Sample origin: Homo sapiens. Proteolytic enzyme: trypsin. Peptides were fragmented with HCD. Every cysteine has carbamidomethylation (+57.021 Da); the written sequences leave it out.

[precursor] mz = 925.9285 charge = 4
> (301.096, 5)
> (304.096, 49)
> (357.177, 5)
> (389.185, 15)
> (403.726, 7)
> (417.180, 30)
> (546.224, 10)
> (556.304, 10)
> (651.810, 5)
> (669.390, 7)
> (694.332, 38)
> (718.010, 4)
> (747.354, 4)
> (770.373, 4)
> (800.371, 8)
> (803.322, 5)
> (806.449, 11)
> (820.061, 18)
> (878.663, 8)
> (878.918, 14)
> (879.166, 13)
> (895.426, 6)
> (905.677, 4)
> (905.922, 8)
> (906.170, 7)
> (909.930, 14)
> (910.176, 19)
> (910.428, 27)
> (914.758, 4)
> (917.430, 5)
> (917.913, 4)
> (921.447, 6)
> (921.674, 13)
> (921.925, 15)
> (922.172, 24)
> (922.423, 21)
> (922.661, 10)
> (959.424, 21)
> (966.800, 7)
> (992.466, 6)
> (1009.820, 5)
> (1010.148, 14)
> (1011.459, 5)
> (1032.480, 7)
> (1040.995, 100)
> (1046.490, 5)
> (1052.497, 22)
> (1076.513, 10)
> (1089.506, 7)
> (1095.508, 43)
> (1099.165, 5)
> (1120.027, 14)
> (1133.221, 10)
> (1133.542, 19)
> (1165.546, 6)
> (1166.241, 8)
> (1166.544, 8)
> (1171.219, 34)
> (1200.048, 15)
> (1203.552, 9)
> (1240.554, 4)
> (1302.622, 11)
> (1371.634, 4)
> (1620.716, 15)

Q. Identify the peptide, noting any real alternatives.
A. [+42.0106]-M[+15.9949]NLEQERPFVCSAPGCSQRFPTEDHLMIHR - 0.99

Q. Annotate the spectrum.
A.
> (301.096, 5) [?]
> (304.096, 49) [b2+]
> (357.177, 5) [internal NLE]
> (389.185, 15) [a3+]
> (403.726, 7) [y6++]
> (417.180, 30) [b3+]
> (546.224, 10) [b4+]
> (556.304, 10) [y4+]
> (651.810, 5) [b10++]
> (669.390, 7) [y5+]
> (694.332, 38) [y17+++]
> (718.010, 4) [y18+++]
> (747.354, 4) [?]
> (770.373, 4) [?]
> (800.371, 8) [y20+++]
> (803.322, 5) [b6+]
> (806.449, 11) [y6+]
> (820.061, 18) [?]
> (878.663, 8) [y29++++]
> (878.918, 14) [y29++++ iso1]
> (879.166, 13) [y29++++ iso2]
> (895.426, 6) [b7-CH4SO+]
> (905.677, 4) [?]
> (905.922, 8) [?]
> (906.170, 7) [?]
> (909.930, 14) [precursor-CH4SO++++]
> (910.176, 19) [precursor-CH4SO++++ iso1]
> (910.428, 27) [precursor-CH4SO++++ iso2]
> (914.758, 4) [y23+++]
> (917.430, 5) [?]
> (917.913, 4) [?]
> (921.447, 6) [?]
> (921.674, 13) [precursor-NH3++++]
> (921.925, 15) [precursor-NH3++++ iso1]
> (922.172, 24) [precursor-NH3++++ iso2]
> (922.423, 21) [precursor-NH3++++ iso3]
> (922.661, 10) [?]
> (959.424, 21) [b7+]
> (966.800, 7) [y24+++]
> (992.466, 6) [y16++]
> (1009.820, 5) [y25+++]
> (1010.148, 14) [y25+++ iso1]
> (1011.459, 5) [?]
> (1032.480, 7) [y17-NH3++]
> (1040.995, 100) [y17++]
> (1046.490, 5) [?]
> (1052.497, 22) [y26+++]
> (1076.513, 10) [y18++]
> (1089.506, 7) [?]
> (1095.508, 43) [y27+++]
> (1099.165, 5) [?]
> (1120.027, 14) [y19++]
> (1133.221, 10) [?]
> (1133.542, 19) [y9-H2O+]
> (1165.546, 6) [?]
> (1166.241, 8) [?]
> (1166.544, 8) [?]
> (1171.219, 34) [y29+++]
> (1200.048, 15) [y20++]
> (1203.552, 9) [b9+]
> (1240.554, 4) [?]
> (1302.622, 11) [b10+]
> (1371.634, 4) [y23++]
> (1620.716, 15) [b13+]